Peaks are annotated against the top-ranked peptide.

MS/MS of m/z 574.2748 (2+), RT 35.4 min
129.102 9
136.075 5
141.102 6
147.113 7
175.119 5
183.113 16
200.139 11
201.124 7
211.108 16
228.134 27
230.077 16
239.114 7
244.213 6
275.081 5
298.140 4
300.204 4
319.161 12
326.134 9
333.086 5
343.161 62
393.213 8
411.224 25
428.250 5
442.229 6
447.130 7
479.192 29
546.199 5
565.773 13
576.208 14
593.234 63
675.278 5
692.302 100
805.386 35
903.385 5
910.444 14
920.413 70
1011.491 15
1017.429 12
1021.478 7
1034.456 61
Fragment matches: 692.302: y6, 920.413: y8, 593.234: y5, 343.161: b3, 1034.456: y9, 805.386: y7, 479.192: y4, 228.134: b2, 211.108: b2-NH3, 230.077: internal ND, 576.208: y5-NH3, 1017.429: y9-NH3, 319.161: y3, 200.139: a2, 326.134: b3-NH3, 129.102: y1-H2O, 147.113: y1, 447.130: internal NC[Carbamidomethyl]GD, 442.229: internal NDIV, 333.086: internal C[Carbamidomethyl]GD, 275.081: internal NC[Carbamidomethyl], 675.278: y6-NH3, 903.385: y8-NH3
Match: INDIVNC[Carbamidomethyl]GDK 0.99
PTMs: carbamidomethylation on C7; Mass error: +1.0 ppm; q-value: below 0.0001

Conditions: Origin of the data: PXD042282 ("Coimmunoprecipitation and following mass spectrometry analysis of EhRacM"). The sample was taken from Entamoeba histolytica HM-1:IMSS. The sample: strain: HM-1:IMSS; material: trophozoites; genotype: empty vector (pEhEx-HA mock); treatment: DSP crosslinking; medium: BIS medium; extract: anti-HA co-immunoprecipitation eluate. The proteins had been digested by trypsin. Analysis was carried out on Orbitrap Fusion Lumos.